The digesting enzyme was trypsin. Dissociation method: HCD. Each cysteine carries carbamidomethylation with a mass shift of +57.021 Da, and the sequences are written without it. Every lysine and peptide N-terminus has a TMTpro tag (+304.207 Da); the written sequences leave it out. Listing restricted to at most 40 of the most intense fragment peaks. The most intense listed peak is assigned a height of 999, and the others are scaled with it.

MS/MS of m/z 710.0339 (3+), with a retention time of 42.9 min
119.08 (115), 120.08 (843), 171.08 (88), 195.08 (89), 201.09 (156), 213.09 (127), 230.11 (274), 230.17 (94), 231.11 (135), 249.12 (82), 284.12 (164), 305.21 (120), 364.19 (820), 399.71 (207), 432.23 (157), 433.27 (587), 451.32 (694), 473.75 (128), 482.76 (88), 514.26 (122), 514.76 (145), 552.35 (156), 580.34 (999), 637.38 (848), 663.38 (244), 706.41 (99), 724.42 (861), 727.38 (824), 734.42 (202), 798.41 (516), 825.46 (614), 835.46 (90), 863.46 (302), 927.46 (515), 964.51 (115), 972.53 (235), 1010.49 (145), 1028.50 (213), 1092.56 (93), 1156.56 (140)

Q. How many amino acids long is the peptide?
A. It contains 13 residues.

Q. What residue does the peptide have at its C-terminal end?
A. That is lysine (K).

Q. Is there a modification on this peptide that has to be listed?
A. Yes, this peptide carries oxidation on M3.

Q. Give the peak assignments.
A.
451.32: y(1) +K
637.38: y(3) +GE
724.42: y(4) +S
825.46: y(5) +T
972.53: y(6) +F
433.27: b(1) +Q
580.34: b(2) +F
727.38: b(3) +M[+15.9949]
798.41: b(4) +A
927.46: b(5) +E
1028.50: b(6) +T
1156.56: b(7) +Q
706.41: y(4)-18
663.38: b(3)-64
734.42: b(4)-64
863.46: b(5)-64
964.51: b(6)-64
1010.49: b(6)-18
1092.56: b(7)-64
552.35: a(2)
201.09: AE internal
230.11: TQ internal
231.11: FT-18 internal
249.12: FT internal
120.08: imm. F
305.21: intact tag

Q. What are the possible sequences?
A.
1. QFM[+15.9949]AETQFTSGEK	99%